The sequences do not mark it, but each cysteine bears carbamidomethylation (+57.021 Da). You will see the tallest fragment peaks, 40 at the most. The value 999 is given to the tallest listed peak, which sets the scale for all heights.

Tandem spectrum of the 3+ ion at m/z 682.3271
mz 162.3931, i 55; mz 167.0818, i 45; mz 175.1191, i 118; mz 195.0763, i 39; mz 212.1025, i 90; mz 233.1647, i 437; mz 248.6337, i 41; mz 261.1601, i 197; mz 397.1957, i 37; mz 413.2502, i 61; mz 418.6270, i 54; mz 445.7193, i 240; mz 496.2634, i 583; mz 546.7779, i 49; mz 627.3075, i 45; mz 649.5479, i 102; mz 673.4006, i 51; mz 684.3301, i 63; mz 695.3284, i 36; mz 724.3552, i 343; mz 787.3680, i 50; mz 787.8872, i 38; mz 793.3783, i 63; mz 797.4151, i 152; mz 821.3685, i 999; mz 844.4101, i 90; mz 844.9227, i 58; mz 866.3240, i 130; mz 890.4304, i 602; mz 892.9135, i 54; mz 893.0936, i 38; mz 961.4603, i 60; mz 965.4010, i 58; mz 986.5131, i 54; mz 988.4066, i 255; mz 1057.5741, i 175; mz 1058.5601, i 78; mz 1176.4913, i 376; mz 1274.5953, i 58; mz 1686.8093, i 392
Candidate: FILGKNPSEAPS[Phospho]PMPSHR (99%)
Calculated monoisotopic mass: 2043.9601 Da | Precursor error: -0.3 ppm | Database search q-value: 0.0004 | Precursor neutral mass: 2043.959 Da | Order taken from the database: F1-I2, L3-N6, P7-A10, P11-S12, P15-H17
Fragment matches: 890.43 [y8-H3PO4] | 496.26 [y4] | 233.16 [a2] | 724.36 [y6] | 988.41 [y8] | 445.72 [y8-H3PO4²⁺] | 261.16 [b2] | 1057.57 [b10] | 175.12 [y1] | 212.10 [NP internal] | 793.38 [y7-H3PO4] | 413.25 [b4-H2O] | 961.46 [y9-H3PO4] | 1274.60 [y12-H3PO4] | 892.91 [y16²⁺] | 673.40 [b6] | 627.31 [y5] | 248.63 [y4²⁺] | 397.20 [y7-H3PO4²⁺]

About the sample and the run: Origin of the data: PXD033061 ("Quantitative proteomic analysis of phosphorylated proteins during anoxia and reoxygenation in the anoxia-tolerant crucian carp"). Material from Carassius carassius was analysed. Brain tissue lysed, acetone-precipitated, reduced, alkylated and trypsin-digested; phosphopeptides enriched on TiO2; nano-LC C18 50 cm, 180 min gradient; Q Exactive data-dependent top-10 HCD, label-free quantitation. The sample: material: brain; extract: phosphopeptides (TiO2 enrichment). Proteins were subjected to digestion with trypsin. Instrument of acquisition: Q Exactive.